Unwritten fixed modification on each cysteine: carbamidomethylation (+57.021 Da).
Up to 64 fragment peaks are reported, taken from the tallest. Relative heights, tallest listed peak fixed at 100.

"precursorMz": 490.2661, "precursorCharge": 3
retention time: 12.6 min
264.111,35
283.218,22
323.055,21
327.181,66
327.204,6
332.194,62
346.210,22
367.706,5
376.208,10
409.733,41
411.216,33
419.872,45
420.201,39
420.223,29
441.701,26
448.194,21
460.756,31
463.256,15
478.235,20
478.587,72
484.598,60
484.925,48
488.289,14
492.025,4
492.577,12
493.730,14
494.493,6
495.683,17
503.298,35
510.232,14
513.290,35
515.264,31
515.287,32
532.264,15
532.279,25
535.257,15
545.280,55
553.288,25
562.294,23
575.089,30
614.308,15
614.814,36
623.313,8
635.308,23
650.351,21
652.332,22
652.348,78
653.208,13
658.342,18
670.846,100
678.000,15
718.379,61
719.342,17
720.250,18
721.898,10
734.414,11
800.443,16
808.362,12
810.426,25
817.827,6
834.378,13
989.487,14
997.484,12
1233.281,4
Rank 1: KLTGDHVSVADAAGK
Estimated confidence: high, 99%
Alternative assignments: nothing close
Modifications: none; Error: +5.7 ppm; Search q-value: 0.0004; Taxon: Chlamydomonas reinhardtii; Residues the ladder does not order: T3-D5, S8-V9, A10-D11, A12-K15
Fragment annotation:
- y(14)²⁺, 670.846
- b(6), 652.348
- y(8), 718.379
- parent-NH3³⁺, 484.598
- b(8)-NH3²⁺, 411.216
- b(5), 515.287
- b(9)-NH3²⁺, 460.756
- y(6), 532.279
- b(11)-H2O²⁺, 553.288
- b(11)²⁺, 562.294
- b(6)-NH3, 635.308
- y(4), 346.210
- y(13)²⁺, 614.308
- b(7)²⁺, 376.208

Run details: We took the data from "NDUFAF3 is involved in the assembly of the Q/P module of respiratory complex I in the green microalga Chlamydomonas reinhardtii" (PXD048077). The sample originates from Chlamydomonas reinhardtii. Conditions of this sample: material: purified mitochondria; extract: immunoprecipitation eluate. The proteins were cleaved with trypsin. Measured on Q Exactive.